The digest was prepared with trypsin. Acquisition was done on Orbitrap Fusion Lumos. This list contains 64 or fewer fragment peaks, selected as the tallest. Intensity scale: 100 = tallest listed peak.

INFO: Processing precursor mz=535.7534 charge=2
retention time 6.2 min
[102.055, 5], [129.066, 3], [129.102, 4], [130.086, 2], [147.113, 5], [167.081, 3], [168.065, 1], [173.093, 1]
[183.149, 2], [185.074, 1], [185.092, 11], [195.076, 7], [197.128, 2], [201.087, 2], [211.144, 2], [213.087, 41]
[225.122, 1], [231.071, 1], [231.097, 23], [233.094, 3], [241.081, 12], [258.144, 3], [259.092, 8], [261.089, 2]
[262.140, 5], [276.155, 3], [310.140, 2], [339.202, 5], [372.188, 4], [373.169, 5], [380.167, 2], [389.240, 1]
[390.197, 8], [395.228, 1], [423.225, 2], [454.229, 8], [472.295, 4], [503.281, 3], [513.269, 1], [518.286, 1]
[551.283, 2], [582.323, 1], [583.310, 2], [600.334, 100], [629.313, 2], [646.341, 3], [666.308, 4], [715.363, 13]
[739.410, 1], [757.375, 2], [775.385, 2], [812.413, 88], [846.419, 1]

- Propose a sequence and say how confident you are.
  - EEPDPLQDK: 0.99

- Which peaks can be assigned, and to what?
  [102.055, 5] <a1>, [129.066, 3] <n/a>, [129.102, 4] <y1-H2O>, [130.086, 2] <y1-NH3>, [147.113, 5] <y1>, [167.081, 3] <n/a>, [168.065, 1] <n/a>, [173.093, 1] <n/a>
[183.149, 2] <internal-PL-CO>, [185.074, 1] <n/a>, [185.092, 11] <internal-PD-CO>, [195.076, 7] <n/a>, [197.128, 2] <n/a>, [201.087, 2] <n/a>, [211.144, 2] <internal-PL>, [213.087, 41] <internal-PD>
[225.122, 1] <n/a>, [231.071, 1] <n/a>, [231.097, 23] <a2>, [233.094, 3] <n/a>, [241.081, 12] <b2-H2O>, [258.144, 3] <n/a>, [259.092, 8] <b2>, [261.089, 2] <n/a>
[262.140, 5] <y2>, [276.155, 3] <n/a>, [310.140, 2] <internal-PDP>, [339.202, 5] <internal-PLQ>, [372.188, 4] <y3-H2O>, [373.169, 5] <y3-NH3>, [380.167, 2] <n/a>, [389.240, 1] <n/a>
[390.197, 8] <y3>, [395.228, 1] <n/a>, [423.225, 2] <internal-PDPL>, [454.229, 8] <internal-DPLQ>, [472.295, 4] <n/a>, [503.281, 3] <y4>, [513.269, 1] <n/a>, [518.286, 1] <n/a>
[551.283, 2] <internal-PDPLQ>, [582.323, 1] <y5-H2O>, [583.310, 2] <y5-NH3>, [600.334, 100] <y5>, [629.313, 2] <n/a>, [646.341, 3] <n/a>, [666.308, 4] <internal-PDPLQD>, [715.363, 13] <y6>
[739.410, 1] <n/a>, [757.375, 2] <n/a>, [775.385, 2] <n/a>, [812.413, 88] <y7>, [846.419, 1] <n/a>

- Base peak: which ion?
  The peak at m/z 600.334 comes from y5, that is, the last 5 residues (PLQDK), charge 1+.